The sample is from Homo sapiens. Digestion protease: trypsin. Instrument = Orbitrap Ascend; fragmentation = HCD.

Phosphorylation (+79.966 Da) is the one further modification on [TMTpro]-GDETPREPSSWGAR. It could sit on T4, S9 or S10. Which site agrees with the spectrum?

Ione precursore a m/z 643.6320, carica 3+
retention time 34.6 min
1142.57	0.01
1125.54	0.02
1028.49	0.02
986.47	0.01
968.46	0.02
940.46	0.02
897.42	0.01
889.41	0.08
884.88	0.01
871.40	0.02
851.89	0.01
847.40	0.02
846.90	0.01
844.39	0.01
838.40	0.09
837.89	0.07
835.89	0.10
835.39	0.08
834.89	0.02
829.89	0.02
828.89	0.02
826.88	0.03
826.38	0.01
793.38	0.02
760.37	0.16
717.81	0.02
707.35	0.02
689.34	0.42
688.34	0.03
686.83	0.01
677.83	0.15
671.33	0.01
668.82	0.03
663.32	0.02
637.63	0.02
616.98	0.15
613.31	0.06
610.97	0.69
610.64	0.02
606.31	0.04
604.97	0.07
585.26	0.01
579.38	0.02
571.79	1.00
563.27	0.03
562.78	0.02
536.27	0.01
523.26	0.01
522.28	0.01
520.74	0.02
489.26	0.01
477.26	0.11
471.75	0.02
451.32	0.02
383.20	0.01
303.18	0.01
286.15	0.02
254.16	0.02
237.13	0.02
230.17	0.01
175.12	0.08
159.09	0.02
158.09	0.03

T4 bears the modification, and the peptide is [TMTpro]-GDET[Phospho]PREPSSWGAR. The ions y10++ at 571.79, y7 at 760.37 and y8 at 889.41 fit T4 and not S9. y10++ at 571.79, y7 at 760.37 and y8 at 889.41 can be explained by T4 but not by S10.

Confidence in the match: 0.99
Identified fragments: 571.79 [y10++]; 610.97 [p-H3PO4+++]; 689.34 [b4-H3PO4]; 760.37 [y7]; 677.83 [y12-H3PO4++]; 477.26 [b2]; 889.41 [y8]; 175.12 [y1]; 613.31 [y11-H3PO4++]; 606.31 [b3]; 563.27 [y10-NH3++]; 158.09 [y1-NH3]; 828.89 [b13-H3PO4++]; 159.09 [Imm-W]; 254.16 [internal PR]; 793.38 [b12-H3PO4++]; 562.78 [y10-H2O++]; 286.15 [y3-NH3]; 520.74 [b6++]; 663.32 [y6]; 471.75 [b6-H3PO4++]; 717.81 [y12-H2O++]; 871.40 [y8-H2O]; 1125.54 [y10-NH3]; 637.63 [p-H2O+++]; 1028.49 [y9-NH3]; 383.20 [internal PRE]; 489.26 [y4]; 523.26 [y9++]; 536.27 [b7-H3PO4++]; 585.26 [b7++]; 1142.57 [y10]; 303.18 [y3]